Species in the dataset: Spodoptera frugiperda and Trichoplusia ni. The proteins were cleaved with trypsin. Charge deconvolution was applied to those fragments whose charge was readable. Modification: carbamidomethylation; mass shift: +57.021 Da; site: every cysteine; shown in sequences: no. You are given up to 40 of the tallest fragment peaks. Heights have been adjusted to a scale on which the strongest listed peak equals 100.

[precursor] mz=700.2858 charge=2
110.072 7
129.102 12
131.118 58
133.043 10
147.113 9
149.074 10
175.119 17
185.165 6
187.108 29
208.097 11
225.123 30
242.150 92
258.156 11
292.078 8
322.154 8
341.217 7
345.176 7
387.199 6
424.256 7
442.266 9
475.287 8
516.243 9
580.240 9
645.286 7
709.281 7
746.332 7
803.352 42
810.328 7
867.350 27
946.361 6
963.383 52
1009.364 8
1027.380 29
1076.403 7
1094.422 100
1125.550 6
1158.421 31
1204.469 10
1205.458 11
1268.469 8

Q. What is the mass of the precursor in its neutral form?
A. The m/z less the proton mass (1.00728), all multiplied by 2, is 1398.557 Da.

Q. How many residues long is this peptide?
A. Its length is 11 residues.

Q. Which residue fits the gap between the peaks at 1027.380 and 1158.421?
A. They sit 131.041 apart, and that matches methionine (M) (residue mass 131.040).

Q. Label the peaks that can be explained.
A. y9-CH4SO at 1094.422 | b2 at 242.150 | y8-CH4SO at 963.383 | y7-CH4SO at 803.352 | y9 at 1158.421 | b2-NH3 at 225.123 | y8 at 1027.380 | y7 at 867.350 | y1 at 175.119 | y2-CH4SO at 258.156 | Imm-C(cam) at 133.043 | y4 at 580.240 | y4-CH4SO at 516.243 | y8-H2O at 1009.364 | y2 at 322.154 | y10-H2O at 1268.469 | y5 at 709.281 | y5-CH4SO at 645.286 | y6-CH4SO at 746.332 | y6 at 810.328 | y3-CH4SO at 387.199

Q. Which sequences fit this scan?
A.
* LQMCGTEEEM[Oxidation]R	confident, 99%

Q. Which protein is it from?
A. Choline/ethanolamine kinase isoform X1 (LOC118280378, A0A9R0E3Q2, Spodoptera frugiperda), residues 202 to 212; number of other genes with the same peptide: 2.

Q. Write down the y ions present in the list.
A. y1, y2, y4, y5, y6, y7, y8 and y9.

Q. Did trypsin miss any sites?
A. No missed sites.